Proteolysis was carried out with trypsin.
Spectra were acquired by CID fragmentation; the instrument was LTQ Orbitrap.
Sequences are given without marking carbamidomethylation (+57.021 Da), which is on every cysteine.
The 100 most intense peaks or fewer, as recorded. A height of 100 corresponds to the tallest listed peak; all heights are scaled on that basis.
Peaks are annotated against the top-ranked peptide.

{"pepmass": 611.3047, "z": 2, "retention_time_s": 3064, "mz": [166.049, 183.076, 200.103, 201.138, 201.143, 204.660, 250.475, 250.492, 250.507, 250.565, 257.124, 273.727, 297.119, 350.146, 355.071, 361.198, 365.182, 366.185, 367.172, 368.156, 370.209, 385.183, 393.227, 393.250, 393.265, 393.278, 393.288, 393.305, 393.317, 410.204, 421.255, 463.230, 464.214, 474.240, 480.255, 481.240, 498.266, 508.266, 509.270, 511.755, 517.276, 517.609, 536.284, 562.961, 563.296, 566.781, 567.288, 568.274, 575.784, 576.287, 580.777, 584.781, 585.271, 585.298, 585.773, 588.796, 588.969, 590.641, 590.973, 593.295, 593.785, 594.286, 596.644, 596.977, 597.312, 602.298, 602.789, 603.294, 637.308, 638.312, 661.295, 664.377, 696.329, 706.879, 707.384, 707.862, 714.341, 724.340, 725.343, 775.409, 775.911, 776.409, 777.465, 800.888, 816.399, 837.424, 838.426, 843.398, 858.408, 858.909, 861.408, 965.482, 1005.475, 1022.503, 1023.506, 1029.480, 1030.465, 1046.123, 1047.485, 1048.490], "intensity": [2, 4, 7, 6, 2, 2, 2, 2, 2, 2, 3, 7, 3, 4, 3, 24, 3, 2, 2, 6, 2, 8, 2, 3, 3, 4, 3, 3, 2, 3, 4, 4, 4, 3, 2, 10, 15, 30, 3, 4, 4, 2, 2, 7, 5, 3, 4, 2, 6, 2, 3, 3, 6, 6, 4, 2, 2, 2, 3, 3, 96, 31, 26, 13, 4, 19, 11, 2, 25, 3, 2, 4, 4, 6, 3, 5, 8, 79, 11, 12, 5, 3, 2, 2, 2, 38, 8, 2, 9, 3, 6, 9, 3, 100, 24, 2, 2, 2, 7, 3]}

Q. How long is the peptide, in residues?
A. 10 residues long.

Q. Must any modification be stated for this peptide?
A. No, none.

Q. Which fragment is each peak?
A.
y2 +WR	361.198
y3 +F	508.266
y4 +E	637.308
y5 +S	724.340
y6 +L	837.424
y7 +Q	965.482
y8 +G	1022.503
y8^2	511.755
y9^2 +Q	575.784
b2 +AQ	200.103
b3 +G	257.124
b4 +Q	385.183
b5 +L	498.266
b6 +S	585.298
b7 +E	714.341
b8 +F	861.408
b9 +W	1047.485
y7-H2O^2	474.240
y8-NH3	1005.475
y9-H2O^2	566.781
b2-NH3	183.076
b4-H2O	367.172
b4-NH3	368.156
b5-H2O	480.255
b5-NH3	481.240
b6-H2O	567.288
b6-NH3	568.274
b7-H2O	696.329
b8-H2O	843.398
b9-H2O	1029.480
b9-NH3	1030.465
prec-H2O^2	602.298
prec-NH3^2	602.789
y3+i	509.270
y9^2+i	576.287
prec-NH3^2+i	603.294
y4+i	638.312
y5+i	725.343
y6+i	838.426
y8+i	1023.506
b9+i	1048.490

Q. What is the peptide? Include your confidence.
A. AQGQLSEFWR, very high, 99%

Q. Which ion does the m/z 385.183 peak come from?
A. The peak at m/z 385.183 belongs to b4, i.e. the first 4 residues (AQGQ), charge 1+.

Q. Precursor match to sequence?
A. The m/z calculates to 611.3042, so the error is +0.8 ppm.

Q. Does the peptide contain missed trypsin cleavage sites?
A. Zero.

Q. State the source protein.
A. Cathepsin E (Ctse, P70269), residues 39 to 48.